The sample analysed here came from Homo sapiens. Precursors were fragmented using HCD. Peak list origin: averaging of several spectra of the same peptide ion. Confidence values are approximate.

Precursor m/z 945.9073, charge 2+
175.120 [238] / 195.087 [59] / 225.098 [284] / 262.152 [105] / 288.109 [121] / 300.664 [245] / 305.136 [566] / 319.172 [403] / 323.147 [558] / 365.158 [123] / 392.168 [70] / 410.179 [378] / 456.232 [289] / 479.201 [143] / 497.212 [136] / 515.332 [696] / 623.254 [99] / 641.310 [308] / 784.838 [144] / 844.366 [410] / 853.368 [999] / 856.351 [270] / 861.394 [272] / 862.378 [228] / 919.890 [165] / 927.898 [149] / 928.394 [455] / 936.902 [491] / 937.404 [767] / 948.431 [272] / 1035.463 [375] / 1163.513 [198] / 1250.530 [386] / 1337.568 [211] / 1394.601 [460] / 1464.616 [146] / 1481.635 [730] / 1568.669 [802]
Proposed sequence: GQHSSGSSQSSGYGQHGSR
Probability correct: 0.99
Modified residues: none
Molecular formula: C73H111N29O31
Calculated monoisotopic mass: 1889.8001 Da
Intensity explained: 80%
Backbone bonds with an ion: 14 of 18
Assignments: 175.120 (y1); 195.087 (internal HG); 225.098 (internal HS); 262.152 (y2); 305.136 (b3-H2O); 319.172 (y3); 323.147 (b3); 392.168 (b4-H2O); 410.179 (b4); 456.232 (y4); 479.201 (b5-H2O); 497.212 (b5); 623.254 (b7-H2O); 641.310 (y6); 784.838 (y16²⁺); 844.366 (y8-NH3); 853.368 (y17²⁺); 856.351 (b9); 861.394 (y8); 936.902 (prec-H2O²⁺); 937.404 (prec-NH3²⁺); 948.431 (y9); 1035.463 (y10); 1163.513 (y11); 1337.568 (y13); 1394.601 (y14); 1464.616 (y15-NH3); 1481.635 (y15); 1568.669 (y16)